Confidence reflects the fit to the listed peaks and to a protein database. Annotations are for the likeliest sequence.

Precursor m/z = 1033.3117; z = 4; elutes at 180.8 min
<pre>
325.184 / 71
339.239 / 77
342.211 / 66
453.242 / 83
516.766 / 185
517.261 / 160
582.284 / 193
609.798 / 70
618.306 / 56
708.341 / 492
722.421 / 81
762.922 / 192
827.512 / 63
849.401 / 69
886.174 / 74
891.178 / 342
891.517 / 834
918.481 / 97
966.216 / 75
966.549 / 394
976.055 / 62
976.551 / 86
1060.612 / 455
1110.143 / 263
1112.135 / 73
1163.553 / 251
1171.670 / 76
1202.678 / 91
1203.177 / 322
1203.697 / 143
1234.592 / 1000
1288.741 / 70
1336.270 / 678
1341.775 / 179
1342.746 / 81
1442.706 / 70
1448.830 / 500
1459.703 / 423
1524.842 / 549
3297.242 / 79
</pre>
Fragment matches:
827.512  y7
1524.842  y14
762.922  y14(2+)
1060.612  y20(2+)
1110.143  y21(2+)
1202.678  y23(2+)
1336.270  y26(2+)
891.178  y26(3+)
1448.830  y28(2+)
966.216  y28(3+)
708.341  b7
918.481  b9
516.766  b10(2+)
1163.553  b11
582.284  b11(2+)
1234.592  b12
1459.703  b14
966.549  y18-H2O(2+)
1442.706  b14-NH3
325.184  PLN internal
339.239  PLK internal
453.242  QPLN internal
891.517  y26(3+)+i
Interpretation: SVAQHGQPLNMAPQPGLGQVGISPLKPGTVSQQALQNLLR, 0.90
Modified residues: none
Monoisotopic mass: 4129.2219 Da
Precursor error: -1.0 ppm
Matched intensity: 81%
Protein's organism: Homo sapiens
Residues the ladder does not order: S1-Q7, P8-L9, P13-Q14, P15-L17, G18-Q19, G21-K26, P27-Q33, A34-R40

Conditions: Taxonomy: Homo sapiens. Conditions of this sample: strain: K562; treatment: none (nuclear proteome); extract: nuclear extract, FASP digest; method: label-free, SAX fractionation; fraction: SAX pH 4. Fragmentation type: HCD.